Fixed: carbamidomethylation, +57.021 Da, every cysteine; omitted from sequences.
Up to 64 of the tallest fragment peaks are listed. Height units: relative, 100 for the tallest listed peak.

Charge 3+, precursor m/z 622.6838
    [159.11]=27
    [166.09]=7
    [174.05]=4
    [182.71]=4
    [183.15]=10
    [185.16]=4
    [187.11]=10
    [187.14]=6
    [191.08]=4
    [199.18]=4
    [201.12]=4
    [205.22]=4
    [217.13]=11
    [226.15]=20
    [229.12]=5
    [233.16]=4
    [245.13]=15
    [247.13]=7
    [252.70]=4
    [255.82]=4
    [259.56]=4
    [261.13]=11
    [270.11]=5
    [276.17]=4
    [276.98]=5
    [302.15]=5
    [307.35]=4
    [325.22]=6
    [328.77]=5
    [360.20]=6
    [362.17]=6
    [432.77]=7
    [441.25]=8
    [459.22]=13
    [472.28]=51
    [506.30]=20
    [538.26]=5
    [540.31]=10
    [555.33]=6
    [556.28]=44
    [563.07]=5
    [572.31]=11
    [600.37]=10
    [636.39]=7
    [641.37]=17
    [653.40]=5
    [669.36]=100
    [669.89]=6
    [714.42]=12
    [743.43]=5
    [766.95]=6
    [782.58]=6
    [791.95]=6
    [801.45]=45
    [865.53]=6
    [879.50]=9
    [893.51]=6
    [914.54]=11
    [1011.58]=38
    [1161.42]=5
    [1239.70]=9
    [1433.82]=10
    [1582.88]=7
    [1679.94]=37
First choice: SVPPFVDLPISNKPKVE (confidence 99%)
Modified residues: none | Elemental formula: C87H140N20O25 | Error: -0.1 ppm | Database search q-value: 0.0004 | Protein: ATP-dependent RNA helicase (B0511.6, O61815) | Species: Caenorhabditis elegans | Residues whose order the peaks leave open: S1-V2, P4-F5, D7-L8, P14-K15, V16-E17
Explained peaks: [(247.13, "y2 +VE"), (472.28, "y4 +PK"), (600.37, "y5 +K"), (714.42, "y6 +N"), (801.45, "y7 +S"), (914.54, "y8 +I"), (1011.58, "y9 +P"), (506.30, "y9++"), (1239.70, "y11 +DL"), (669.89, "y12++ +V"), (1582.88, "y14 +PF"), (791.95, "y14++"), (1679.94, "y15 +P"), (187.11, "b2 +SV"), (229.12, "y2-H2O"), (159.11, "a2"), (201.12, "IS internal"), (217.13, "PF-CO internal"), (226.15, "KP internal"), (245.13, "PF internal"), (325.22, "PKV internal"), (362.17, "FVD internal"), (441.25, "VPPF internal"), (459.22, "PFVD internal"), (540.31, "PISNK internal"), (556.28, "PPFVD internal"), (572.31, "PFVDL internal"), (669.36, "PPFVDL internal")]

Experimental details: Taxonomy: Caenorhabditis elegans. Protein digestion was performed with chymotrypsin.